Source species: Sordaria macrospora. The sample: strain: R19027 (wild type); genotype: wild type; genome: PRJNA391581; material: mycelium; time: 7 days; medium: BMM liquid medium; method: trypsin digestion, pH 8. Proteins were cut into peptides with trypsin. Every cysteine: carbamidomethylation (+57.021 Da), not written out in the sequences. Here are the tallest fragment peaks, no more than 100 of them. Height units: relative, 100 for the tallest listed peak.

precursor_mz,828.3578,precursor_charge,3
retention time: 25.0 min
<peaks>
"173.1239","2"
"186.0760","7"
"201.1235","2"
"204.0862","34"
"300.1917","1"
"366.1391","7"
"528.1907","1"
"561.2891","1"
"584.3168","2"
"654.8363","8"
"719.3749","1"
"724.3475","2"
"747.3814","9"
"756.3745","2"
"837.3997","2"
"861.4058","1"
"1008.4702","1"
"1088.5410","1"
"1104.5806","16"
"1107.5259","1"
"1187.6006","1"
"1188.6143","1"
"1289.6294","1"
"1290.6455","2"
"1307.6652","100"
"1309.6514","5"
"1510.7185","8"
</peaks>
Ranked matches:
- SIVFHYPN[Glycan:HexNAc2Hex6]K	very likely, 90%
PTMs: an N-glycan of composition HexNAc2Hex6 on N8; Error: -0.2 ppm; Intensity explained: 84%; Protein match: superoxide dismutase (SMACR_00396, A0A8S8ZVL3); Organism: Sordaria macrospora; Order taken from the database: S1-I2, F4-H5, P7-K9
Labelled peaks:
mz,ion
1307.6652,Y1
204.0862,oxonium HexNAc
1104.5806,Y0
747.3814,b(6)
1510.7185,Y2
186.0760,oxonium HexNAc-H2O
366.1391,oxonium HexHexNAc
584.3168,b(5)
201.1235,b(2)
528.1907,oxonium Hex2HexNAc
300.1917,b(3)